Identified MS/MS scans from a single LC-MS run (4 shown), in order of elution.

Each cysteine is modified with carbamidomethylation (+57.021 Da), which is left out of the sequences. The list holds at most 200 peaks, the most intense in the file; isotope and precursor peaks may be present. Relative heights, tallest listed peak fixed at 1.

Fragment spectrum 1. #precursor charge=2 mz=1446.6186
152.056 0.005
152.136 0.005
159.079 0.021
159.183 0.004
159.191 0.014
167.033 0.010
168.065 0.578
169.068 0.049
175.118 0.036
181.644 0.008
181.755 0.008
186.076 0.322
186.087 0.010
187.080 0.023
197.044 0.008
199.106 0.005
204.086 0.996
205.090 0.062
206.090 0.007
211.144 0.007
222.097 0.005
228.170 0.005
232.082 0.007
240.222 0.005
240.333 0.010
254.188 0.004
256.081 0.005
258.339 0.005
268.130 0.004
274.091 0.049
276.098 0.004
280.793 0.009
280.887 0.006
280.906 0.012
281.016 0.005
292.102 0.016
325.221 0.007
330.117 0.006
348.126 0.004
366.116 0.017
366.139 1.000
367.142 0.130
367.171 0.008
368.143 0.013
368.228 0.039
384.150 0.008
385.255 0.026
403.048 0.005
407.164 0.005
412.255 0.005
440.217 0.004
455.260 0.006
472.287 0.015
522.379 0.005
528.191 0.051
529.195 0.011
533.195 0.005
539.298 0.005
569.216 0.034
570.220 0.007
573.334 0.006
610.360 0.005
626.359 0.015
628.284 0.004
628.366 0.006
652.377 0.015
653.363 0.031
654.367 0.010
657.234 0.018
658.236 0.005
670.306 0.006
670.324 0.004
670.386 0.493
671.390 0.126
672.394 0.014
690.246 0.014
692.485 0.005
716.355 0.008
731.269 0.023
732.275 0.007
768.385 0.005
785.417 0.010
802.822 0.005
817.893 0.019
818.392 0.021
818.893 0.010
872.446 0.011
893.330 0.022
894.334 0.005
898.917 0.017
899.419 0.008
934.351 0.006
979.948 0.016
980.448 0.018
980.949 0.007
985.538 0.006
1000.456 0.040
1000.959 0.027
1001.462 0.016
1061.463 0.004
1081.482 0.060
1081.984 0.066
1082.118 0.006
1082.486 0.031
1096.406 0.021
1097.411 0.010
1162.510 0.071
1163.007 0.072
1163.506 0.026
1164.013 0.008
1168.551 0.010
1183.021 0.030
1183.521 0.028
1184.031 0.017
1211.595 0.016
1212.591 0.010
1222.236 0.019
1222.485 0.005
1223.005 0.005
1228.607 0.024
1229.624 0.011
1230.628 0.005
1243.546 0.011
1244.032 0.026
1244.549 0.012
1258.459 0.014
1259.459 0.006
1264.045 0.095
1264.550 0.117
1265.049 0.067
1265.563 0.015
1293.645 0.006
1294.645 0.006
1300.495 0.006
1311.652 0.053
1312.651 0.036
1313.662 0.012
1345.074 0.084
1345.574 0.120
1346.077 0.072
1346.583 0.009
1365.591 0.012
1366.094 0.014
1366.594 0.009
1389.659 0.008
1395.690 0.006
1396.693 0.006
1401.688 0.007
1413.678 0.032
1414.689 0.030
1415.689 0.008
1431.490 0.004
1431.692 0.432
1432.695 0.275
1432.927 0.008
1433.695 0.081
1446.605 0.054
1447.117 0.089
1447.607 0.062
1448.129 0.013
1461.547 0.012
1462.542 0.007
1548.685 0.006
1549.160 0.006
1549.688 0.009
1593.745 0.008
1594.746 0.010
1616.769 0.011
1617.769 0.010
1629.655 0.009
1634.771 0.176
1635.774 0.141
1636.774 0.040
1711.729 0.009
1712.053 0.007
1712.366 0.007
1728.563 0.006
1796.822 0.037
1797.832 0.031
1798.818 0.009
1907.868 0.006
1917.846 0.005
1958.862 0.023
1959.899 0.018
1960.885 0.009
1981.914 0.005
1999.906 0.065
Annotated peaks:
168.065  ox HexNAc-2H2O
169.068  ox HexNAc-2H2O isotope
175.118  y1
186.076  ox HexNAc-H2O
187.080  ox HexNAc-H2O isotope
199.106  internal PT
204.086  ox HexNAc
205.090  ox HexNAc isotope
211.144  internal PL
366.139  ox HexHexNAc
367.142  ox HexHexNAc isotope
368.143  ox HexHexNAc 2nd isotope
368.228  y3-NH3
385.255  y3
472.287  y4
528.191  ox Hex2HexNAc
529.195  ox Hex2HexNAc isotope
652.377  y6-H2O
653.363  y6-NH3
654.367  y6-NH3 isotope
670.386  y6
671.390  y6 isotope
672.394  y6 2nd isotope
817.893  Y2++
818.392  Y2++ isotope
818.893  Y2++ 2nd isotope
872.446  y8
898.917  Y3++
899.419  Y3++ isotope
979.948  Y4++
980.448  Y4++ isotope
980.949  Y4++ 2nd isotope
1228.607  Y0
1431.692  Y1
1432.695  Y1 isotope
1433.695  Y1 2nd isotope
1446.605  precursor++
1447.117  precursor++ isotope
1447.607  precursor++ 2nd isotope
1634.771  Y2
1635.774  Y2 isotope
1636.774  Y2 2nd isotope
1796.822  Y3
1797.832  Y3 isotope
1958.862  Y4
Top candidate: ENISDPTSPLR, glycosylated (about 1664 Da of glycan, composition uncertain)
Estimated confidence: fairly high
Neutral mass: 2891.223 Da

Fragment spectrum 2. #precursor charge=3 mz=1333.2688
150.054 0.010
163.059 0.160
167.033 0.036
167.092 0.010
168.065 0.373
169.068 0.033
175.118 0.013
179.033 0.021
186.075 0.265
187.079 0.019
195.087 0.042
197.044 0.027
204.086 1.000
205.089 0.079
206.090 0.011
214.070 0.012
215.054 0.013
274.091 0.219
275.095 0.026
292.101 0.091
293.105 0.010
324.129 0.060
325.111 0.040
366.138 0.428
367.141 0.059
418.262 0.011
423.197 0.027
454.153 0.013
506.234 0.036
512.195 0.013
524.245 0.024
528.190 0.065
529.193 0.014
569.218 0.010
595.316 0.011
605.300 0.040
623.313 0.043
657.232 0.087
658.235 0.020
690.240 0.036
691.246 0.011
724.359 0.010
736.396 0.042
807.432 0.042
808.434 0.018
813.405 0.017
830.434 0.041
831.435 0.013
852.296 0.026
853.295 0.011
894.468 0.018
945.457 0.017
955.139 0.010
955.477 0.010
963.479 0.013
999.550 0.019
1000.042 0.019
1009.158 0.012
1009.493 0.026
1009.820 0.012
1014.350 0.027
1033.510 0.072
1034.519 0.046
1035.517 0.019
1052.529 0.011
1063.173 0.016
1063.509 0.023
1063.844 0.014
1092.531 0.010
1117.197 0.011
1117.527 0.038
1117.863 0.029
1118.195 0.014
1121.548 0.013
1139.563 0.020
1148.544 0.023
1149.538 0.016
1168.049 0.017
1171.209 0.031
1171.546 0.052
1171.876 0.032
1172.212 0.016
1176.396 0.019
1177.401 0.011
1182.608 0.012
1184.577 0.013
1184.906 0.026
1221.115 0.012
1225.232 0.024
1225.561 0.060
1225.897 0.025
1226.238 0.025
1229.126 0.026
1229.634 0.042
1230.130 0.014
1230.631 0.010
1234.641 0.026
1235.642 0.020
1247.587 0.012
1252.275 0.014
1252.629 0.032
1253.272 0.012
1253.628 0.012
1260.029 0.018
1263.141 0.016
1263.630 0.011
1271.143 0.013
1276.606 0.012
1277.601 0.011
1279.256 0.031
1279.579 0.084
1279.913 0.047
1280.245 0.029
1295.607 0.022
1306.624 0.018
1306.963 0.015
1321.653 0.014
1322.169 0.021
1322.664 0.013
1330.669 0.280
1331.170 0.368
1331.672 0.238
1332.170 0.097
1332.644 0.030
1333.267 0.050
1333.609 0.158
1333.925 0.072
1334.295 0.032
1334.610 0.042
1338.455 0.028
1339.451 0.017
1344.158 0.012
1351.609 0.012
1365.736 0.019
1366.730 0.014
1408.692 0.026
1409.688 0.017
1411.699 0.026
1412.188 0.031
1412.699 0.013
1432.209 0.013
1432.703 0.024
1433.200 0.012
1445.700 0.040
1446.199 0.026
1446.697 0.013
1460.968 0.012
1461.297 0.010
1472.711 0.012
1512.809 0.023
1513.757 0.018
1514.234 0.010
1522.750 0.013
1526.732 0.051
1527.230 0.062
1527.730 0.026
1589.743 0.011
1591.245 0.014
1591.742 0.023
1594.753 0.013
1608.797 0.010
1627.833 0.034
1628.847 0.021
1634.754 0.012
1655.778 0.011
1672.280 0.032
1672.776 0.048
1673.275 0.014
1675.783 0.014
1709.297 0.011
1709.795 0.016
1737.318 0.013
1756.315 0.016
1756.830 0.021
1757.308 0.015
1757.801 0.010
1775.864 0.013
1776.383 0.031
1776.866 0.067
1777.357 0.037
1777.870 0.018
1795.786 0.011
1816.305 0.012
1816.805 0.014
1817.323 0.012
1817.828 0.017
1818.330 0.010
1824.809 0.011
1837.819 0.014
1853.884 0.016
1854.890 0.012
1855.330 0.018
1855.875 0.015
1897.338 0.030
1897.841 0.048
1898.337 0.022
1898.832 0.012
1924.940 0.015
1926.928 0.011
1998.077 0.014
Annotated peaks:
168.065  ox HexNAc-2H2O
169.068  ox HexNAc-2H2O isotope
186.075  ox HexNAc-H2O
187.079  ox HexNAc-H2O isotope
195.087  b2
204.086  ox HexNAc
205.089  ox HexNAc isotope
206.090  ox HexNAc 2nd isotope
324.129  b3
366.138  ox HexHexNAc
367.141  ox HexHexNAc isotope
423.197  b4
506.234  b5-H2O
524.245  b5
528.190  ox Hex2HexNAc
529.193  ox Hex2HexNAc isotope
595.316  a6
605.300  b6-H2O
623.313  b6
736.396  b7
807.432  b8
808.434  b8 isotope
813.405  y8-NH3
830.434  y8
831.435  y8 isotope
894.468  b9
945.457  y9
963.479  b10-H2O
1009.158  Y3+++
1009.493  Y3+++ isotope
1009.820  Y3+++ 2nd isotope
1063.173  Y4+++
1063.509  Y4+++ isotope
1063.844  Y4+++ 2nd isotope
1121.548  b12-H2O
1139.563  b12
1229.126  Y0++
1229.634  Y0++ isotope
1230.130  Y0++ 2nd isotope
1230.631  Y0++ 3rd isotope
1234.641  b13-H2O
1235.642  b13-H2O isotope
1330.669  Y1++
1331.170  Y1++ isotope
1331.672  Y1++ 2nd isotope
1332.170  Y1++ 3rd isotope
1333.267  precursor+++
1333.609  precursor+++ isotope
1365.736  b14
1366.730  b14 isotope
1432.209  Y2++
1432.703  Y2++ isotope
1433.200  Y2++ 2nd isotope
1512.809  b15
1627.833  b16
1628.847  b16 isotope
Top candidate: GHEVTVLASSASILFDPNNSSALK, glycosylated (about 1541 Da of glycan, composition uncertain)
Estimated confidence: fairly high
Neutral mass: 3996.785 Da

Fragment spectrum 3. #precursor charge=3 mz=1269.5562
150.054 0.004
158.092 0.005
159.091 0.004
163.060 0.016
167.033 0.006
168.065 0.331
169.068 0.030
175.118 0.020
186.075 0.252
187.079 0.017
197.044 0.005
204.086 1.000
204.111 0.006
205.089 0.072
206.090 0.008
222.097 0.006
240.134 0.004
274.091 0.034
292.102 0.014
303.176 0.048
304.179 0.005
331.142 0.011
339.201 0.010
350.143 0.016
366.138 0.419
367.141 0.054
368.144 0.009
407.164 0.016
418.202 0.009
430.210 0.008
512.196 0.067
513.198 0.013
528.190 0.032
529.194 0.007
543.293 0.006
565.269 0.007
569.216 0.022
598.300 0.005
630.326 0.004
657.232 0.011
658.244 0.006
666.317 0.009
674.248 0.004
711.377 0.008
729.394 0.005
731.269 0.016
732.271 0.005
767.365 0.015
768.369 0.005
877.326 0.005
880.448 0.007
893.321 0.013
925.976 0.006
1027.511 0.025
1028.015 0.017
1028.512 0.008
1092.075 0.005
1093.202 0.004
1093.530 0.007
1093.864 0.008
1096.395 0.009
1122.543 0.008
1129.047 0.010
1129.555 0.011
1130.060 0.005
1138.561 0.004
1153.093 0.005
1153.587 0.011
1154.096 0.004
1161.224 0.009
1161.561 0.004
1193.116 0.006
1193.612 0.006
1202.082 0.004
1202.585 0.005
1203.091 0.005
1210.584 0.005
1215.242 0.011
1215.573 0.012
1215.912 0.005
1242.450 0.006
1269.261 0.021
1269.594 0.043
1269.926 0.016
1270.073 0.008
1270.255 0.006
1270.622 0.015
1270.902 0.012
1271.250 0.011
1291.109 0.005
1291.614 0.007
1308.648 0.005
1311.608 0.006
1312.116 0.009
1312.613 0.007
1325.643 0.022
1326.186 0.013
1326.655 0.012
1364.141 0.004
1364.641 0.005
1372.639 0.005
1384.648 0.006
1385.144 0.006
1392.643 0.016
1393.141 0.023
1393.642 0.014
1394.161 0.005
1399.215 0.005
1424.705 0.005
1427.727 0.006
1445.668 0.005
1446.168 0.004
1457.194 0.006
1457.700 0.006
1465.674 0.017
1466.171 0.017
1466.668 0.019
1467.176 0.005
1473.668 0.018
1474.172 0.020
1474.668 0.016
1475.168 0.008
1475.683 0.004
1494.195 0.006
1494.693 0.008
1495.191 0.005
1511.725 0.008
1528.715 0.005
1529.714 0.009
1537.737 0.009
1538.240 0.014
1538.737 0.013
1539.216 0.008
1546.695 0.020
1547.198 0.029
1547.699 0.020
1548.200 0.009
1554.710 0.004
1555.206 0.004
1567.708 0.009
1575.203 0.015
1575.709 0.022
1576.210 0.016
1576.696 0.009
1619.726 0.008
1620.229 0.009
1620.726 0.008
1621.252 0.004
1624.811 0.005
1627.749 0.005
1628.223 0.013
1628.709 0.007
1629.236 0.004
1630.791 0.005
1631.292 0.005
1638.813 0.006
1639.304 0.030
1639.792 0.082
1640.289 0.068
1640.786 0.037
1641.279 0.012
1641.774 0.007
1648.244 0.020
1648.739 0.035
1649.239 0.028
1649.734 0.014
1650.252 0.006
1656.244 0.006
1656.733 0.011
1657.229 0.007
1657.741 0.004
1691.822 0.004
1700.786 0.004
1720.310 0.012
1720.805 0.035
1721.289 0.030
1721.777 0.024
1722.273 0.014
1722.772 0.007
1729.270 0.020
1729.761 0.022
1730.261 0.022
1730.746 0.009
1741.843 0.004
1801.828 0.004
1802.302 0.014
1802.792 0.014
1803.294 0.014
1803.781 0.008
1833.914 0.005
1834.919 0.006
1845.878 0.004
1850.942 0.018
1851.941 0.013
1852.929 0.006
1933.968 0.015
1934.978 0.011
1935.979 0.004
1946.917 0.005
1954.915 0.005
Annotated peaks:
168.065  ox HexNAc-2H2O
169.068  ox HexNAc-2H2O isotope
175.118  y1
186.075  ox HexNAc-H2O
187.079  ox HexNAc-H2O isotope
204.086  ox HexNAc
205.089  ox HexNAc isotope
206.090  ox HexNAc 2nd isotope
303.176  y3
304.179  y3 isotope
331.142  b3
366.138  ox HexHexNAc
367.141  ox HexHexNAc isotope
368.144  ox HexHexNAc 2nd isotope
512.196  ox HexHexNAcFuc
513.198  ox HexHexNAcFuc isotope
528.190  ox Hex2HexNAc
529.194  ox Hex2HexNAc isotope
767.365  y7
768.369  y7 isotope
1027.511  Y1++
1028.015  Y1++ isotope
1028.512  Y1++ 2nd isotope
1129.047  Y2++
1129.555  Y2++ isotope
1130.060  Y2++ 2nd isotope
1850.942  Y0
1851.941  Y0 isotope
1852.929  Y0 2nd isotope
Top candidate: GLCVLSVGANLTTFDGAR, glycosylated (about 1956 Da of glycan, composition uncertain)
Estimated confidence: fairly high
Neutral mass: 3805.647 Da

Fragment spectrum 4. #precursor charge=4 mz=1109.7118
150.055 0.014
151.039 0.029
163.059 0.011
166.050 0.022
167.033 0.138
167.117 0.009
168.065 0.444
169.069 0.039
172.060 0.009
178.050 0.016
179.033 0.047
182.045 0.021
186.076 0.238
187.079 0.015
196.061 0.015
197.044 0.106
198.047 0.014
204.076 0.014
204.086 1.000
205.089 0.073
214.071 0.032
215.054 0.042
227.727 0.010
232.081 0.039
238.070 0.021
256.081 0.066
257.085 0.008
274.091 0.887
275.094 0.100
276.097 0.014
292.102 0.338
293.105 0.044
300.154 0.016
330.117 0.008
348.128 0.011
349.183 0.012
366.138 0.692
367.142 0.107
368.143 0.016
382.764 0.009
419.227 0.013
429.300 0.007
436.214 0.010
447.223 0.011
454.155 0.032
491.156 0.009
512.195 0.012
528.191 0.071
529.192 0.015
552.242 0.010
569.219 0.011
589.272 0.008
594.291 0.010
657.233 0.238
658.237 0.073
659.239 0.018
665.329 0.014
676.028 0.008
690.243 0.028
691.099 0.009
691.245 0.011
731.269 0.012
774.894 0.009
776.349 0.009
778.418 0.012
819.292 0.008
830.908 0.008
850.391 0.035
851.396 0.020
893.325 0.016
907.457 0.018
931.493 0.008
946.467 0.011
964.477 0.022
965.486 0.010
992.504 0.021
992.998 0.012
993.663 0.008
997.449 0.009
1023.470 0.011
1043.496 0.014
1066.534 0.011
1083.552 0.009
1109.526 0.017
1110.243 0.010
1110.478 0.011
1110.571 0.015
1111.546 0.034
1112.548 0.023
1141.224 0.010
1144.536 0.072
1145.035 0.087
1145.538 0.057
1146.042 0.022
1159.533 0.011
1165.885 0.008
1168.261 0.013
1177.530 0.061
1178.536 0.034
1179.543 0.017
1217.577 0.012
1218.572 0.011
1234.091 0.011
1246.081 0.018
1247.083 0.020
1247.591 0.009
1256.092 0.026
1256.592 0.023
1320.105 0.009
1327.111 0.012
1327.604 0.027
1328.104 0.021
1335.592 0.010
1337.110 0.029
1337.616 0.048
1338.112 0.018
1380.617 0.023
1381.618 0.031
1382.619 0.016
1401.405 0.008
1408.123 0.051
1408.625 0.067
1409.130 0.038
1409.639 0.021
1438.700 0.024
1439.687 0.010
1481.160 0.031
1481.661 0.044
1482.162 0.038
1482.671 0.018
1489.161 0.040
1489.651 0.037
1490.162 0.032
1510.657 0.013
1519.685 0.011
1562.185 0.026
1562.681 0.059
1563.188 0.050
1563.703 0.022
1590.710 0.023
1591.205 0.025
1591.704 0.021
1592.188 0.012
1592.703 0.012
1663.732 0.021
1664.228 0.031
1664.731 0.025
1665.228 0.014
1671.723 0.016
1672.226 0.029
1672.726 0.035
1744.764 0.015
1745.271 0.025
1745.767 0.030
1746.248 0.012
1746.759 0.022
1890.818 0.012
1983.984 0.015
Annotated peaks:
168.065  ox HexNAc-2H2O
169.069  ox HexNAc-2H2O isotope
186.076  ox HexNAc-H2O
187.079  ox HexNAc-H2O isotope
204.086  ox HexNAc
205.089  ox HexNAc isotope
274.091  ox NeuAc-H2O
275.094  ox NeuAc-H2O isotope
276.097  ox NeuAc-H2O 2nd isotope
292.102  ox NeuAc
293.105  ox NeuAc isotope
300.154  b3
349.183  y3
366.138  ox HexHexNAc
367.142  ox HexHexNAc isotope
368.143  ox HexHexNAc 2nd isotope
419.227  a4
436.214  y4
447.223  b4
512.195  ox HexHexNAcFuc
528.191  ox Hex2HexNAc
529.192  ox Hex2HexNAc isotope
594.291  b5
657.233  ox HexHexNAcNeuAc
658.237  ox HexHexNAcNeuAc isotope
659.239  ox HexHexNAcNeuAc 2nd isotope
665.329  b6
778.418  b7
907.457  b8
946.467  b9-H2O
964.477  b9
965.486  b9 isotope
1083.552  a10
1111.546  b10
1112.548  b10 isotope
1144.536  Y1++
1145.035  Y1++ isotope
1145.538  Y1++ 2nd isotope
1146.042  Y1++ 3rd isotope
1217.577  Y1+Fuc++
1246.081  Y2++
1327.111  Y3++
1327.604  Y3++ isotope
1328.104  Y3++ 2nd isotope
1408.123  Y4++
1408.625  Y4++ isotope
1409.130  Y4++ 2nd isotope
1409.639  Y4++ 3rd isotope
1438.700  b13
1489.161  Y5++
1489.651  Y5++ isotope
1490.162  Y5++ 2nd isotope
Top candidate: LDAFFALEGFPTEPN(+2350.83)SSSR
Estimated confidence: fairly high
Modifications: an N-glycan of composition HexNAc4Hex5Fuc1NeuAc2 on N15
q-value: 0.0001
Neutral mass: 4434.818 Da

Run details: Tissue samples come in paired C and N pieces from nine donors (G2–G10), possibly cancer and adjacent normal tissue. Plasma and RB samples were processed in triplicate with additional pretreatment variants (SMSC, RPR). Protease for the digest: trypsin. Fragmentation was carried out by HCD.